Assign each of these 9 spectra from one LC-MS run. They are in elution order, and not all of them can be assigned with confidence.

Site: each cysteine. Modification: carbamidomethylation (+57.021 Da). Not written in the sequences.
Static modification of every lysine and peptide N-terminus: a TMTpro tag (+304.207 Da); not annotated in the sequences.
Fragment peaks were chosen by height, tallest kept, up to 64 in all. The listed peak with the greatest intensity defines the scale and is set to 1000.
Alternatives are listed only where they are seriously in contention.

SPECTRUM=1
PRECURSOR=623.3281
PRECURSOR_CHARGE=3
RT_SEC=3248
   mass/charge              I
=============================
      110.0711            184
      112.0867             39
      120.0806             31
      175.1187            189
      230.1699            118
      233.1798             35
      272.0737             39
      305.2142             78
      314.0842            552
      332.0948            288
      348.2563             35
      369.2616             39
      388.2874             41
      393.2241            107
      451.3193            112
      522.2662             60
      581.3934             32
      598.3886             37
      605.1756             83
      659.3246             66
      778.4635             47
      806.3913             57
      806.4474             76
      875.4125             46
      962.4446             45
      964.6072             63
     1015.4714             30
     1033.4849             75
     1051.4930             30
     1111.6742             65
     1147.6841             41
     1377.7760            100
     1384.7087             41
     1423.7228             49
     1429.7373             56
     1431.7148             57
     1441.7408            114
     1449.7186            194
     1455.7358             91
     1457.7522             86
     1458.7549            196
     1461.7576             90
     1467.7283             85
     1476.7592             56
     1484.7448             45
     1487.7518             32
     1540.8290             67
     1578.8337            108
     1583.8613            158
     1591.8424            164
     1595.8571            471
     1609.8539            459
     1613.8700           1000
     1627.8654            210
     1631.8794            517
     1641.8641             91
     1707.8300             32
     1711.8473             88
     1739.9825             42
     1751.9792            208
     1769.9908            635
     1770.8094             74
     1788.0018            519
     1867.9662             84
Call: KASS[Phospho]FHEFAR (95%)
Calculated mass: 1866.9639 Da
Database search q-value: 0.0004
Protein match: TBC domain-containing protein (Tbc1d22b, A6JJV3)
Protein positions: 55-64
Explained peaks: 110.0711 = immonium H | 112.0867 = immonium R-NH3 | 120.0806 = immonium F | 175.1187 = y_1 | 305.2142 = intact tag | 369.2616 = b_1++ | 393.2241 = y_3 | 522.2662 = y_4 | 659.3246 = y_5 | 806.3913 = y_6 | 875.4125 = y_7-H3PO4 | 962.4446 = y_8-H3PO4 | 964.6072 = b_4-H3PO4 | 1033.4849 = y_9-H3PO4 | 1111.6742 = b_5-H3PO4 | 1377.7760 = b_7-H3PO4 | 1457.7522 = b_7-H2O | 1867.9662 = prec

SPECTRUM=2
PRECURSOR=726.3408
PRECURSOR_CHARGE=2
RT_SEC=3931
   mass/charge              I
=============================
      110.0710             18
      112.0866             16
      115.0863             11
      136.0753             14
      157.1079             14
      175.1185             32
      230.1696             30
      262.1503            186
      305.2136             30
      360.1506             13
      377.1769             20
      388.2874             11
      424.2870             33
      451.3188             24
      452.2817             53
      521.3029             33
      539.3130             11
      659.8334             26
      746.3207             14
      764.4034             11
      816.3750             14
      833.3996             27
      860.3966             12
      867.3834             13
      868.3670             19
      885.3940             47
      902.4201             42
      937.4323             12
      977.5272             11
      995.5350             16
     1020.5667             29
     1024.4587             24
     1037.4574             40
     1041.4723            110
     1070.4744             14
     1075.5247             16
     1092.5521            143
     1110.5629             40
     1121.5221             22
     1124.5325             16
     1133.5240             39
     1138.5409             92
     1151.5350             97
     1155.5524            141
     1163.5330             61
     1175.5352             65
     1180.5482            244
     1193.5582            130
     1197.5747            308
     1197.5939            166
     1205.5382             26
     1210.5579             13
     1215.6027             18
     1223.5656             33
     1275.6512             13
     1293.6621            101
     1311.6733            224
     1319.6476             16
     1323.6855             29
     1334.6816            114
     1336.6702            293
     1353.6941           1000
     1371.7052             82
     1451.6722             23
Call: FS[Phospho]WGGRDSR (90%)
Calculated mass: 1450.6679 Da
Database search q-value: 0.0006
Protein match: Myelin basic protein (Mbp, A0A8L2QCS8)
Protein positions: 358-366
Explained peaks: 112.0866 = immonium R-NH3 | 157.1079 = y_1-H2O | 175.1185 = y_1 | 262.1503 = y_2 | 305.2136 = intact tag | 360.1506 = y_3-NH3 | 377.1769 = y_3 | 424.2870 = a_1 | 452.2817 = b_1 | 521.3029 = b_2-H3PO4 | 764.4034 = b_4-H3PO4 | 816.3750 = y_7-NH3 | 833.3996 = y_7 | 902.4201 = y_8-H3PO4 | 977.5272 = b_6-H3PO4 | 1092.5521 = b_7-H3PO4 | 1451.6722 = prec

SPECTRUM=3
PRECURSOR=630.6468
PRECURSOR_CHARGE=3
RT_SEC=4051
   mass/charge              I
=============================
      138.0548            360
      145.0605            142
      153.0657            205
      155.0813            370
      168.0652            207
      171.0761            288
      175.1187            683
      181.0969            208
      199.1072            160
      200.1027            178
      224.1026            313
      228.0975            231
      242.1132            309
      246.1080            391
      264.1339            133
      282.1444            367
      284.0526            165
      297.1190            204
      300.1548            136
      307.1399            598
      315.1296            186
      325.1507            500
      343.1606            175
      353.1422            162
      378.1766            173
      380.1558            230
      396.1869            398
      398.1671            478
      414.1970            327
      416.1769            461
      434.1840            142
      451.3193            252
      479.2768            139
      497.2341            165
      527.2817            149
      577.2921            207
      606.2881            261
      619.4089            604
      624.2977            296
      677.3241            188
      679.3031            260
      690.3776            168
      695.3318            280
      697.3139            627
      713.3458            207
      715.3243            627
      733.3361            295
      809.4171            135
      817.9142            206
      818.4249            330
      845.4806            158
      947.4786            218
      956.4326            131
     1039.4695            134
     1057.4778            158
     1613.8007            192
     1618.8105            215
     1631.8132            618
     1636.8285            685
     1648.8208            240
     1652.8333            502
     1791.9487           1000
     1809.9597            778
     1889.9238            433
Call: LS[Phospho]RSDEQLSSLDR (65%); or LSRS[Phospho]DEQLSSLDR (25%)
The peaks do not settle the modification site.
Explained peaks for the first candidate: 175.1187 = y_1 | 577.2921 = y_5 | 690.3776 = y_6 | 809.4171 = b_12-H3PO4++ | 845.4806 = b_5-H3PO4 | 947.4786 = y_8 | 1889.9238 = prec

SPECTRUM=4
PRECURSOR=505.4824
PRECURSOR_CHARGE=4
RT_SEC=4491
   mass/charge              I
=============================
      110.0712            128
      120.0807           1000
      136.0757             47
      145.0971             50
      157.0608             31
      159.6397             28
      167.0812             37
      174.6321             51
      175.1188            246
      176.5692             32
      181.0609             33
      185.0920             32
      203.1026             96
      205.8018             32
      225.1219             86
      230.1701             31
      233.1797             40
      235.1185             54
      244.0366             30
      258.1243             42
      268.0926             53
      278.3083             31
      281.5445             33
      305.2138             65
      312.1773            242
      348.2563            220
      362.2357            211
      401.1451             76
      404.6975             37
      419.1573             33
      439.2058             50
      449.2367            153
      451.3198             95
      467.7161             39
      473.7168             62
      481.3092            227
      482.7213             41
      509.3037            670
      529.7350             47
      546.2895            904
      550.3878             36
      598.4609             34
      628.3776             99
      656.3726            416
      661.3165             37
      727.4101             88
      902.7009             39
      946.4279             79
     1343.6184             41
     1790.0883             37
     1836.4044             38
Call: GFFATESS[Phospho]FDPHHR (90%); or GFFATES[Phospho]SFDPHHR (10%)
The peaks do not settle the modification site.
Calculated mass: 2017.9008 Da
Protein match: SH3 and multiple ankyrin repeat domains protein 1 (Shank1, Q9WV48)
Protein positions: 862-875
Explained peaks for the first candidate: 110.0712 = immonium H | 120.0807 = immonium F | 175.1188 = y_1 | 225.1219 = y_3++ | 235.1185 = PH internal | 305.2138 = intact tag | 312.1773 = y_2 | 362.2357 = b_1 | 404.6975 = y_6++ | 439.2058 = y_7-H3PO4++ | 449.2367 = y_3 | 481.3092 = a_2 | 482.7213 = y_8-H3PO4++ | 509.3037 = b_2 | 546.2895 = y_4 | 628.3776 = a_3 | 656.3726 = b_3 | 661.3165 = y_5 | 727.4101 = b_4

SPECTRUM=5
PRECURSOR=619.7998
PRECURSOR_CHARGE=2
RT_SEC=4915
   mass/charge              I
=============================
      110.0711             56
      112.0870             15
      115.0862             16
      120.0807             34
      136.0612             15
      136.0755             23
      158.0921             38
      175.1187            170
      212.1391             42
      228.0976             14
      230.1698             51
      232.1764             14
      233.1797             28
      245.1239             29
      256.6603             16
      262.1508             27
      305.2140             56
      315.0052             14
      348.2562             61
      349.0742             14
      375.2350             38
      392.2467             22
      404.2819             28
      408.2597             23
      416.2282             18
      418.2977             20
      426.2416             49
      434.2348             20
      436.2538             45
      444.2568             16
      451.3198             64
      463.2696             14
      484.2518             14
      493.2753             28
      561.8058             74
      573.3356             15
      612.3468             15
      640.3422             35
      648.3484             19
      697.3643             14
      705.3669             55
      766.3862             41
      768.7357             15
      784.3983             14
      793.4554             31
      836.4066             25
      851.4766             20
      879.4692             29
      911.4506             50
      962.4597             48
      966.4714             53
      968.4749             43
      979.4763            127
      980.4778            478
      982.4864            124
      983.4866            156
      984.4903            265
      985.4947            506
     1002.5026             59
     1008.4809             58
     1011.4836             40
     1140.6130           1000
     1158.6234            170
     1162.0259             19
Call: MGFGS[Phospho]ISR (90%)
Calculated mass: 1237.5851 Da
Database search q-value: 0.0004
Protein match: Kazrin (Kazn, Q5FWS6)
Protein positions: 388-395
Explained peaks: 112.0870 = immonium R-NH3 | 120.0807 = immonium F | 158.0921 = y_1-NH3 | 175.1187 = y_1 | 245.1239 = y_2-NH3 | 262.1508 = y_2 | 305.2140 = intact tag | 375.2350 = y_3 | 408.2597 = a_1 | 436.2538 = b_1 | 444.2568 = y_4-H3PO4 | 493.2753 = b_2 | 612.3468 = a_3 | 640.3422 = b_3 | 648.3484 = y_6-H3PO4 | 697.3643 = b_4 | 705.3669 = y_7-H3PO4 | 766.3862 = b_5-H3PO4 | 879.4692 = b_6-H3PO4

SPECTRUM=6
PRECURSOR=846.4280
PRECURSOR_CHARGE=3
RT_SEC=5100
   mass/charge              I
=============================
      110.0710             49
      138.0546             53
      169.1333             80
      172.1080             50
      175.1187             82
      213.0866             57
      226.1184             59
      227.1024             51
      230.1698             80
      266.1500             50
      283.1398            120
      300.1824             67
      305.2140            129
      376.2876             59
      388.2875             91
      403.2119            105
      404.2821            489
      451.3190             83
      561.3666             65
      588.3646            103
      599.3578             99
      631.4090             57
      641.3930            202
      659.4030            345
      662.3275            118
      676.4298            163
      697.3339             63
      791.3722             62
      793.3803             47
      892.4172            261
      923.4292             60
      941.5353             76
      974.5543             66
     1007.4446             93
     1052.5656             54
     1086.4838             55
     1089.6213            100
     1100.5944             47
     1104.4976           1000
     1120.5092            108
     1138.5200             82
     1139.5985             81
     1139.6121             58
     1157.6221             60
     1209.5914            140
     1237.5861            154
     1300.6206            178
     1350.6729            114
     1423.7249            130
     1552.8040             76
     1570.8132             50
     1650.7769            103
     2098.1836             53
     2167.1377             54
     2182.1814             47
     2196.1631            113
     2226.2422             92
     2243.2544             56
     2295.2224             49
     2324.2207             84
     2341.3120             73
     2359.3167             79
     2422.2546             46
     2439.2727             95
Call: S[Phospho]RS[Phospho]PESQVIGENIKQP (95%)
Calculated mass: 2536.2585 Da
Protein match: Zinc finger Ran-binding domain-containing protein 2 (Zranb2, A6HWS4)
Protein positions: 305-320
Explained peaks: 226.1184 = y_2-H2O | 227.1024 = y_2-NH3 | 305.2140 = intact tag | 659.4030 = y_3-NH3 | 676.4298 = y_3 | 697.3339 = b_3-H3PO4 | 923.4292 = b_5-H3PO4 | 1089.6213 = y_7 | 1138.5200 = b_7-H3PO4 | 1237.5861 = b_8-H3PO4 | 1350.6729 = b_9-H3PO4 | 1650.7769 = b_12-H3PO4 | 2196.1631 = b_14-H3PO4 | 2324.2207 = b_15-H3PO4

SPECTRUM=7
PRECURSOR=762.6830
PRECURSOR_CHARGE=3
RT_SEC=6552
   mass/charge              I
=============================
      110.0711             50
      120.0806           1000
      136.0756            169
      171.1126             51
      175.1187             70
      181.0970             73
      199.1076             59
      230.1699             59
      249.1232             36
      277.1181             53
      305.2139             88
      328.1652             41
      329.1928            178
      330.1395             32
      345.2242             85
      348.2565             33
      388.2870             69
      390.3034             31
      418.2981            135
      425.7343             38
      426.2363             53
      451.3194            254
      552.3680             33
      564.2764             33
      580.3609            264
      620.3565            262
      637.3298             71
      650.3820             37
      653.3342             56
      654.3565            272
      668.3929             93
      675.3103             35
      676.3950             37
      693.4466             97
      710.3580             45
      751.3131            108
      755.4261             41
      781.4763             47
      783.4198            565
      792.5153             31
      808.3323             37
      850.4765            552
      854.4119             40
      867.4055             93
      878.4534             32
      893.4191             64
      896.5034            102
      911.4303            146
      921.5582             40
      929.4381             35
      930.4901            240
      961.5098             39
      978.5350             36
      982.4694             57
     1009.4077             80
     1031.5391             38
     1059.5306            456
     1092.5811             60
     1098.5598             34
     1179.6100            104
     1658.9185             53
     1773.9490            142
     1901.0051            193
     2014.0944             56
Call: ISDYFEFAGGSGPGTS[Phospho]PGR (90%); or ISDYFEFAGGSGPGT[Phospho]SPGR (10%)
The peaks do not settle the modification site.
Calculated mass: 2285.0326 Da
Explained peaks for the first candidate: 120.0806 = immonium F | 136.0756 = immonium Y | 175.1187 = y_1 | 249.1232 = FE-CO internal | 277.1181 = FE internal | 305.2139 = intact tag | 329.1928 = y_3 | 390.3034 = a_1 | 418.2981 = b_1 | 620.3565 = b_3 | 653.3342 = y_7-H3PO4 | 710.3580 = y_8-H3PO4 | 751.3131 = y_7 | 755.4261 = a_4 | 783.4198 = b_4 | 808.3323 = y_8 | 854.4119 = y_10-H3PO4 | 911.4303 = y_11-H3PO4 | 930.4901 = b_5 | 982.4694 = y_12-H3PO4 | 1009.4077 = y_11 | 1031.5391 = a_6 | 1059.5306 = b_6

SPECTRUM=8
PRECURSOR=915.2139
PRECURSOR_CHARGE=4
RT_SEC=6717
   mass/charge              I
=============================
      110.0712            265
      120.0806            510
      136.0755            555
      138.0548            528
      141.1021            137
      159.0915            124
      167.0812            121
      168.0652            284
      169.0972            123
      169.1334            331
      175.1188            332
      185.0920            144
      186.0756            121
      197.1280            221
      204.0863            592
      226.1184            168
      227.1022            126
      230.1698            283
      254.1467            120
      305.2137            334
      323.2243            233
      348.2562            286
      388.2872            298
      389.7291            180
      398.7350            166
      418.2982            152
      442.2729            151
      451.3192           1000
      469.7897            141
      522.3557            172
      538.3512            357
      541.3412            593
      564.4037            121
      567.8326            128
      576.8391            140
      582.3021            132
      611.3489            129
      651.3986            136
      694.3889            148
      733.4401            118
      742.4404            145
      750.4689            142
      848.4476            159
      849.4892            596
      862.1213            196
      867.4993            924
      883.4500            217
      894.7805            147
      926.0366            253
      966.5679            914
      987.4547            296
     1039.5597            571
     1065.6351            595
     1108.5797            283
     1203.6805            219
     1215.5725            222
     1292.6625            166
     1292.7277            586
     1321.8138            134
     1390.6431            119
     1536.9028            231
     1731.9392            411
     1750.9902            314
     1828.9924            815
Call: HVPASAVVSSAMNSAPVLGTSPSS[Phospho]PTFTFALSR (70%); or HVPASAVVSS[Phospho]AMNSAPVLGTSPSSPTFTFALSR (5%); or HVPASAVVS[Phospho]SAMNSAPVLGTSPSSPTFTFALSR (5%)
The peaks do not settle the modification site.
Protein match: Rho GTPase activating protein 23 (Arhgap23, F1M2D4)
Protein positions: 590-622
Explained peaks for the first candidate: 110.0712 = immonium H | 120.0806 = immonium F | 141.1021 = PA-CO internal | 167.0812 = SP-H2O internal | 169.0972 = PA internal | 169.1334 = VP-CO internal | 175.1188 = y_1 | 185.0920 = SP internal | 197.1280 = VP internal | 305.2137 = intact tag | 389.7291 = b_5-H2O++ | 398.7350 = b_5++ | 442.2729 = b_1 | 541.3412 = b_2 | 567.8326 = b_9-H2O++ | 576.8391 = b_9++ | 611.3489 = b_10-H2O++ | 694.3889 = y_6 | 848.4476 = b_15-H2O++ | 849.4892 = b_6-H2O | 867.4993 = b_6 | 966.5679 = b_7 | 1039.5597 = y_9 | 1065.6351 = b_8 | 1108.5797 = y_10-H3PO4 | 1292.6625 = y_12-H3PO4 | 1292.7277 = b_11-H2O | 1390.6431 = y_12

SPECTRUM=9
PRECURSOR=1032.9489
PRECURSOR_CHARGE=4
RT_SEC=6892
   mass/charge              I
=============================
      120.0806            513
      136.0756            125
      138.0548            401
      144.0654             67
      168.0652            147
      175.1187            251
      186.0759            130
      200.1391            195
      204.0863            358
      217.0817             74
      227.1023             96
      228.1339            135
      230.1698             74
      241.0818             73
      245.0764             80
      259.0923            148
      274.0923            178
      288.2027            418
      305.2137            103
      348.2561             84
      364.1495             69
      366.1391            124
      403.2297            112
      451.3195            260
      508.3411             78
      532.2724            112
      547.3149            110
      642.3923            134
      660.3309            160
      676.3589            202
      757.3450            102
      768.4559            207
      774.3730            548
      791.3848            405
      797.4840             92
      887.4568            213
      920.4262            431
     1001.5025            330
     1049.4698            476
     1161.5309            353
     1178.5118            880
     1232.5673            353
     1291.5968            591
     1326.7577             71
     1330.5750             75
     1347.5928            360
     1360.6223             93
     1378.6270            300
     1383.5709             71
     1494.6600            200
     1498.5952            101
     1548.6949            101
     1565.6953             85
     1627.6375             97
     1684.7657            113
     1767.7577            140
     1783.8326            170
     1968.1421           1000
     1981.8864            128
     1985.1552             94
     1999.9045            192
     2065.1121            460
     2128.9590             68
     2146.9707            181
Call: NQEDEEEISTS[Phospho]PGVSEFVSDAFDACNLNQEDLR (75%); or NQEDEEEISTSPGVS[Phospho]EFVSDAFDACNLNQEDLR (15%); or NQEDEEEIST[Phospho]SPGVSEFVSDAFDACNLNQEDLR (5%)
The peaks do not settle the modification site.
Protein match: Synapse-associated protein 1 (Syap1, A6K2N4)
Protein positions: 268-300
Explained peaks for the first candidate: 120.0806 = immonium F | 175.1187 = y_1 | 200.1391 = NL-CO internal | 217.0817 = SE internal | 228.1339 = NL internal | 241.0818 = EE-H2O internal | 245.0764 = ED internal | 259.0923 = EE internal | 288.2027 = y_2 | 305.2137 = intact tag | 364.1495 = SEF internal | 403.2297 = y_3 | 532.2724 = y_4 | 547.3149 = b_2 | 660.3309 = y_5 | 676.3589 = b_3 | 757.3450 = y_6-NH3 | 774.3730 = y_6 | 791.3848 = b_4 | 887.4568 = y_7 | 920.4262 = b_5 | 1001.5025 = y_8 | 1049.4698 = b_6 | 1161.5309 = y_9 | 1178.5118 = b_7 | 1232.5673 = y_10 | 1291.5968 = b_8 | 1330.5750 = y_11-NH3 | 1347.5928 = y_11 | 1360.6223 = b_9-H2O | 1378.6270 = b_9 | 1494.6600 = y_12 | 1548.6949 = b_11-H3PO4 | 1565.6953 = y_13 | 1767.7577 = y_15

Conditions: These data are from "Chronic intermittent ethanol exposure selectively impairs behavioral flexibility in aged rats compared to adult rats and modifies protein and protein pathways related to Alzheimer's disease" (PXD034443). Sample: Rattus norvegicus. Sample details: material: hippocampus; time: aged (70 weeks old at start); extract: phosphopeptide enrichment; tmt mix: ethanol gavage and water gavage rats; fraction: 4. Proteins were proteolysed with trypsin. Spectra were acquired on Q Exactive HF.